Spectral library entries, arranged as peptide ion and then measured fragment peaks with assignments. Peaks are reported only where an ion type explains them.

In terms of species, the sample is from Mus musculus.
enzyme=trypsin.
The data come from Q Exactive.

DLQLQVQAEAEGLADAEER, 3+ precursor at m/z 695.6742
> 175.119/18 "y1"
> 201.087/21 "internal-AE"
> 201.123/35 "a2"
> 228.135/20 "internal-QV"
> 242.150/18 "internal-LQ"
> 304.162/20 "y2"
> 357.177/32 "b3"
> 504.241/32 "y4"
> 619.270/22 "y5"
> 690.306/100 "y6"
> 860.415/87 "y8"
> 989.458/33 "y9"
> 1060.489/26 "y10"
Confidence in the match: firm